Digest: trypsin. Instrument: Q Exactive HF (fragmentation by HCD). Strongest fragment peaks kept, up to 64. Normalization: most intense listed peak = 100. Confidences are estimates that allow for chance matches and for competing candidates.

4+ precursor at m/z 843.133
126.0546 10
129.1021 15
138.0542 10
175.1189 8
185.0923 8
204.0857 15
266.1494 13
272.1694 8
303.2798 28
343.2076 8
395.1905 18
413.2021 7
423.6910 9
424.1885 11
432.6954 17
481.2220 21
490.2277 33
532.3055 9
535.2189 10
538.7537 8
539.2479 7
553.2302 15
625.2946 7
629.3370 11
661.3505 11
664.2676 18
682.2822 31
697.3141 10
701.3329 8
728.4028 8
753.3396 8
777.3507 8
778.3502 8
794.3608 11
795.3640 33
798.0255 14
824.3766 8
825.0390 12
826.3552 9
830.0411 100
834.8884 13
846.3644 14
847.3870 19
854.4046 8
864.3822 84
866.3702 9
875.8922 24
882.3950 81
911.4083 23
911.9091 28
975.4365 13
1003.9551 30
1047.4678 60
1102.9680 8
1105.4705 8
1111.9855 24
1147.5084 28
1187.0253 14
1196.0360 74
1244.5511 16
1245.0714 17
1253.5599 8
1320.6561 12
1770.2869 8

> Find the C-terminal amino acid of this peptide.
Lysine (K).

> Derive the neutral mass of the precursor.
3368.503 Da, calculated as (m/z − 1.00728) × 4.

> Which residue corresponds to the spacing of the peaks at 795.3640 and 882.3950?
It works out to 87.0310, which fits serine (S) (residue mass 87.0320).

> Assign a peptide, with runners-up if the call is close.
EQSHAEISPPAESGQAVEEC[Carbamidomethyl]KEEGEEKQEK (99%)

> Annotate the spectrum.
* 129.1021 = y1-H2O
* 185.0923 = internal SP
* 266.1494 = internal PPA
* 395.1905 = internal PPAE
* 432.6954 = b8-H2O++
* 481.2220 = b9-H2O++
* 490.2277 = b9++
* 532.3055 = y4
* 535.2189 = b5-H2O
* 538.7537 = b10++
* 539.2479 = internal PPAESG
* 553.2302 = b5
* 661.3505 = y5
* 664.2676 = b6-H2O
* 682.2822 = b6
* 697.3141 = y11++
* 777.3507 = b7-H2O
* 778.3502 = b7-H2O iso1
* 795.3640 = b7
* 826.3552 = y13++
* 830.0411 = y22+++
* 854.4046 = a8
* 864.3822 = b8-H2O
* 875.8922 = y14++
* 882.3950 = b8
* 911.4083 = y15++
* 911.9091 = y15++ iso1
* 975.4365 = y16++
* 1003.9551 = y17++
* 1047.4678 = y18++
* 1102.9680 = y19-H2O++
* 1111.9855 = y19++
* 1147.5084 = y20++
* 1187.0253 = y21-H2O++
* 1196.0360 = y21++
* 1244.5511 = y22++

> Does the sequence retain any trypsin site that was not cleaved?
Cleavage was missed after K21 and K27, for a total of 2.

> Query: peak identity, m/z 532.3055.
That peak, m/z 532.3055, is y4: the last 4 residues (KQEK), charge 1+.

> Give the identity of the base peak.
m/z: 830.0411 | Ion: y22+++ | Description: the last 22 residues (PPAESGQAVEECKEEGEEKQEK), charge 3+